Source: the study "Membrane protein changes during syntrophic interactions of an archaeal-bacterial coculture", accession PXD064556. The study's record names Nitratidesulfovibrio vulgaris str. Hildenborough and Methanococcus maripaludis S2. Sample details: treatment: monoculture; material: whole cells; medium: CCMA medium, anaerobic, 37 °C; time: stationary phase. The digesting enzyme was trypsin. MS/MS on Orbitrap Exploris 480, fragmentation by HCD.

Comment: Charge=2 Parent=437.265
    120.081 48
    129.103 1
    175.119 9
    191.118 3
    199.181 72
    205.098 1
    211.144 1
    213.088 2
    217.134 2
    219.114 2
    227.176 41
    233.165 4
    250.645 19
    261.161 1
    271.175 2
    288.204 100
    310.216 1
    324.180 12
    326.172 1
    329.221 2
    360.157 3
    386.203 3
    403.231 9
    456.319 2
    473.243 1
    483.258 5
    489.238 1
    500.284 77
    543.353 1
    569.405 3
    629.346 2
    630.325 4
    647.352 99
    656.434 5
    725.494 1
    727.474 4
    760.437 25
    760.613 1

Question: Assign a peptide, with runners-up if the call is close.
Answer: LLFPDIR (high, 99%)

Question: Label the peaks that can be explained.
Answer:
175.119	y1
288.204	y2
403.231	y3
500.284	y4
250.645	y4^2+
647.352	y5
324.180	y5^2+
760.437	y6
227.176	b2
271.175	y2-NH3
386.203	y3-NH3
483.258	y4-NH3
629.346	y5-H2O
630.325	y5-NH3
199.181	a2
213.088	int PD
233.165	int LF-CO
261.161	int LF
326.172	int PDI
360.157	int FPD
473.243	int LFPD
120.081	F immonium

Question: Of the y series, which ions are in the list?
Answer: y1, y2, y3, y4, y5 and y6.

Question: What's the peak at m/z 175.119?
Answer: The ion observed at m/z 175.119 is y1. It represents the last residue (R), charge 1+.